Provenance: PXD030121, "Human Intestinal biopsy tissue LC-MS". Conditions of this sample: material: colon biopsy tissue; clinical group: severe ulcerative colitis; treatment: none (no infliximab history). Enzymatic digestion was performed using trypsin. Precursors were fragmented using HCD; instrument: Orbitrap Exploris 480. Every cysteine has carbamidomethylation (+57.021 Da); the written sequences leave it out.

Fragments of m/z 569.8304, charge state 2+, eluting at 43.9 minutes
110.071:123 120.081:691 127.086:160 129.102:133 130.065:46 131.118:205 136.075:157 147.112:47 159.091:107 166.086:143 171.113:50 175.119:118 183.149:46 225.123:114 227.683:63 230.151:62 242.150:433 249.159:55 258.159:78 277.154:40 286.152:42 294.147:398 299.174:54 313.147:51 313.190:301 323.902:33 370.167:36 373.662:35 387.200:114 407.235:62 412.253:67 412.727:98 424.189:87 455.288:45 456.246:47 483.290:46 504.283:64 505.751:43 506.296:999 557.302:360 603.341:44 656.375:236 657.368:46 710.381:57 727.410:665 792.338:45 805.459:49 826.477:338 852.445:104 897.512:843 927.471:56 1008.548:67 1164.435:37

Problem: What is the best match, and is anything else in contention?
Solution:
#1 LQAVAVGLPDR: confident

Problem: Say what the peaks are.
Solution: y9 at 897.512, y7 at 727.410, b2 at 242.150, y5 at 557.302, y8 at 826.477, b3 at 313.190, y6 at 656.375, y1 at 175.119, y3 at 387.200, b2-NH3 at 225.123, b4 at 412.253, y10-NH3 at 1008.548, y10-H2O^2 at 504.283, y7-NH3 at 710.381, internal QAV at 299.174, internal AV at 171.113, b5 at 483.290, y3-NH3 at 370.167

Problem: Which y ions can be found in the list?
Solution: y1, y3, y5, y6, y7, y8 and y9.

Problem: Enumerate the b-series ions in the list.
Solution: b2, b3, b4 and b5.

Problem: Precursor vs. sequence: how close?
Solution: m/z (calc) = 569.8326; error = -3.8 ppm.